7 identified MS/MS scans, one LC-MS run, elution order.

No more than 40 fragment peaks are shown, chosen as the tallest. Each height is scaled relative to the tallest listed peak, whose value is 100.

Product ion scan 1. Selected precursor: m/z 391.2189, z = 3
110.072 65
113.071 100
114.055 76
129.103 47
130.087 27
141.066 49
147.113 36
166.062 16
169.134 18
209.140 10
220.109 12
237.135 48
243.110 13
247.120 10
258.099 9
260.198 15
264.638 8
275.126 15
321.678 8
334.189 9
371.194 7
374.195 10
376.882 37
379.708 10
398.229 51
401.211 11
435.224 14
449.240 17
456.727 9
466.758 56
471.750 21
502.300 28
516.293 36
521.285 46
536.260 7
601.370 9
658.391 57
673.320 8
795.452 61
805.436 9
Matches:
- [+43.0058]-PVHHGVNQLK: 0.99
Annotated peaks: {"y_1": 147.113, "y_2": 260.198, "y_4": 502.300, "y_5": 601.370, "y_6": 658.391, "y_7": 795.452, "y_7++": 398.229, "y_8++": 466.758, "y_9++": 516.293, "b_1": 141.066, "b_8++": 456.727, "y_1-H2O": 129.103, "y_1-NH3": 130.087, "a_1": 113.071, "internal VH-CO": 209.140, "internal VH": 237.135, "internal NQ": 243.110, "internal HH": 275.126, "internal VHH": 374.195, "imm(H)": 110.072}

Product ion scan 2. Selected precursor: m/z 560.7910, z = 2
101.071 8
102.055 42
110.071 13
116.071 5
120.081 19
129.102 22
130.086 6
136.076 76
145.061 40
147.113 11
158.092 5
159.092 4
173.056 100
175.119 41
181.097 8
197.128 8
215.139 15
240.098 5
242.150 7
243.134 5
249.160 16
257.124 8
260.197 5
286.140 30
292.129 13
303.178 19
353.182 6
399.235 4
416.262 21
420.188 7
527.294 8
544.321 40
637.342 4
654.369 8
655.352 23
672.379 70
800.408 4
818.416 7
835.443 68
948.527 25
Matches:
- [+43.0058]-ELYQQLQR: 0.99
Annotated peaks: {"y_1": 175.119, "y_2": 303.178, "y_3": 416.262, "y_4": 544.321, "y_5": 672.379, "y_6": 835.443, "y_7": 948.527, "b_1": 173.056, "b_2": 286.140, "y_1-NH3": 158.092, "y_3-NH3": 399.235, "y_4-NH3": 527.294, "y_5-NH3": 655.352, "a_1": 145.061, "internal QL": 242.150, "internal QQ": 257.124, "internal YQ": 292.129, "internal YQQ": 420.188, "imm(Q)": 101.071, "imm(E)": 102.055, "imm(Y)": 136.076}

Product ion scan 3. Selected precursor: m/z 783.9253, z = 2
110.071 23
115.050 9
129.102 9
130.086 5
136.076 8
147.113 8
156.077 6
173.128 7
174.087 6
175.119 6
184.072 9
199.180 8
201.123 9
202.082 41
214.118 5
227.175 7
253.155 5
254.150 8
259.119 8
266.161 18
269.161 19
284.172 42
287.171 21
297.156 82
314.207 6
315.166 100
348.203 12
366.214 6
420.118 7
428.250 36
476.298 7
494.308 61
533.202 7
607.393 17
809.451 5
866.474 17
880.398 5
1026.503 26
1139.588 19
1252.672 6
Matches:
- [+43.0058]-ASLLLC[+57.0215]GSDLPLHK: 0.99
Annotated peaks: {"y_1": 147.113, "y_2": 284.172, "y_4": 494.308, "y_5": 607.393, "y_7": 809.451, "y_8": 866.474, "y_9": 1026.503, "y_10": 1139.588, "y_11": 1252.672, "b_1": 115.050, "b_2": 202.082, "b_3": 315.166, "b_4": 428.250, "y_1-H2O": 129.102, "y_1-NH3": 130.086, "y_2-H2O": 266.161, "y_4-H2O": 476.298, "b_2-H2O": 184.072, "b_3-H2O": 297.156, "a_2": 174.087, "a_3": 287.171, "internal SL-CO": 173.128, "internal LL-CO": 199.180, "internal SL": 201.123, "internal LL": 227.175, "internal SLL": 314.207, "internal PLH": 348.203, "internal C[+57.0215]GSD": 420.118, "imm(H)": 110.071}

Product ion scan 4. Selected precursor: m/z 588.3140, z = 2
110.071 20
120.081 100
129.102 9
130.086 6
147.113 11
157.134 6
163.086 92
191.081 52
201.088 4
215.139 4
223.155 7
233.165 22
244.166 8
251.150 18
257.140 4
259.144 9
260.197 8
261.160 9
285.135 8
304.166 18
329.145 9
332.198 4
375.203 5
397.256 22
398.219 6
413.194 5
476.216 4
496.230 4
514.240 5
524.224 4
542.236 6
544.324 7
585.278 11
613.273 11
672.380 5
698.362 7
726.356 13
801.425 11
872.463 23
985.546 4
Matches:
- [+43.0058]-FLAEQFHLK: 0.99
Annotated peaks: {"y_1": 147.113, "y_2": 260.197, "y_3": 397.256, "y_4": 544.324, "y_5": 672.380, "y_6": 801.425, "y_7": 872.463, "y_8": 985.546, "b_1": 191.081, "b_2": 304.166, "b_3": 375.203, "y_1-H2O": 129.102, "y_1-NH3": 130.086, "a_1": 163.086, "internal AE": 201.088, "internal HL-CO": 223.155, "internal HL": 251.150, "internal FH-CO": 257.140, "internal FH": 285.135, "internal AEQ": 329.145, "internal FHL": 398.219, "internal QFH": 413.194, "internal AEQF": 476.216, "internal EQFH": 542.236, "imm(H)": 110.071, "imm(F)": 120.081}

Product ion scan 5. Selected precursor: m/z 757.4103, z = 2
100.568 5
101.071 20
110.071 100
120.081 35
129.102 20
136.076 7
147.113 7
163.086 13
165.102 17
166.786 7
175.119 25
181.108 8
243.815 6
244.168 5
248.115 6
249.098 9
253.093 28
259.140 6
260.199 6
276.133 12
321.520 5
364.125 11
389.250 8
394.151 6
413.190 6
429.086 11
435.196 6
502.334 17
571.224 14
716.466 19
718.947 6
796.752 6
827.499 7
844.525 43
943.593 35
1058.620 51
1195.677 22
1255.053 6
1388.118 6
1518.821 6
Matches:
- [+43.0058]-FQHDVQTLLLTR: 0.99
Annotated peaks: {"y_1": 175.119, "y_3": 389.250, "y_4": 502.334, "y_6": 716.466, "y_7": 844.525, "y_8": 943.593, "y_9": 1058.620, "y_10": 1195.677, "b_4": 571.224, "y_2-NH3": 259.140, "y_7-NH3": 827.499, "a_1": 163.086, "internal HD": 253.093, "imm(Q)": 101.071, "imm(H)": 110.071, "imm(F)": 120.081}

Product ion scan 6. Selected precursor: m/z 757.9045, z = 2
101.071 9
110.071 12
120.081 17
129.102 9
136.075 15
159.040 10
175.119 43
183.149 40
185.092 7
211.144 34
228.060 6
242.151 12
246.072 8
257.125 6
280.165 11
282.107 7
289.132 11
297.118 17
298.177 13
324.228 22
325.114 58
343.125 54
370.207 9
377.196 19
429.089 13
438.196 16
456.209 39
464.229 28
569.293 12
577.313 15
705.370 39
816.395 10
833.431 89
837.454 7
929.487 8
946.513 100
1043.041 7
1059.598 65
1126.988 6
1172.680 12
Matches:
- [+43.0058]-DSPLLLQQISAMR: 0.99
Annotated peaks: {"y_1": 175.119, "y_3": 377.196, "y_4": 464.229, "y_5": 577.313, "y_6": 705.370, "y_7": 833.431, "y_8": 946.513, "y_9": 1059.598, "y_10": 1172.680, "b_1": 159.040, "b_2": 246.072, "b_3": 343.125, "b_4": 456.209, "b_5": 569.293, "y_2-NH3": 289.132, "y_8-NH3": 929.487, "b_2-H2O": 228.060, "b_3-H2O": 325.114, "b_4-H2O": 438.196, "internal PL-CO": 183.149, "internal SP": 185.092, "internal PL": 211.144, "internal LQ": 242.151, "internal QQ": 257.125, "internal SPL-H2O": 280.165, "internal SPL": 298.177, "internal PLL": 324.228, "internal LQQ": 370.207, "imm(Q)": 101.071}

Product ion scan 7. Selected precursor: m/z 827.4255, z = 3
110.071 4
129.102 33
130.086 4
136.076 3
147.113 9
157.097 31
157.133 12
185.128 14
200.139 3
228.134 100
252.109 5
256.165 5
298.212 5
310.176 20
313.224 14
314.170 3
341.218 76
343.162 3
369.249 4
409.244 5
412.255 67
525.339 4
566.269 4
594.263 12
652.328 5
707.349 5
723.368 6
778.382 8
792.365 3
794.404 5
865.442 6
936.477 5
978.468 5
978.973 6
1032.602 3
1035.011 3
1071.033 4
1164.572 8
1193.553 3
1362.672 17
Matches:
- [+43.0058]-LAIALGDAVNHPTPMAAAANEVYK: 0.99
Annotated peaks: {"y_1": 147.113, "y_2": 310.176, "y_3": 409.244, "y_5": 652.328, "y_6": 723.368, "y_7": 794.404, "y_8": 865.442, "y_9": 936.477, "y_11": 1164.572, "y_13": 1362.672, "y_19++": 978.468, "y_20++": 1035.011, "b_1": 157.097, "b_2": 228.134, "b_3": 341.218, "b_4": 412.255, "b_5": 525.339, "y_1-NH3": 130.086, "a_1": 129.102, "a_2": 200.139, "a_3": 313.224, "internal AI-CO": 157.133, "internal AI": 185.128, "internal NH": 252.109, "internal AIA": 256.165, "internal IAL": 298.212, "internal NEV": 343.162, "internal AIAL": 369.249, "imm(H)": 110.071, "imm(Y)": 136.076, "y_19++ isotope": 978.973}

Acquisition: The sample was sourced from Homo sapiens. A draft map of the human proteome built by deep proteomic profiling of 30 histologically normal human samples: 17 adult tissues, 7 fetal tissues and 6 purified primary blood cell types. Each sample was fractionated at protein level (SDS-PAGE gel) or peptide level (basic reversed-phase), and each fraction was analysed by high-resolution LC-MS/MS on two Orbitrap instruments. Sample details: clinical group: histologically normal; time: adult; material: CD4+ T cells; extract: basic reversed-phase peptide fractionation; method: basic reversed-phase fractionation, LTQ Orbitrap Velos; fraction: 14. Proteins were proteolysed with trypsin. For these spectra the fragmentation method was HCD.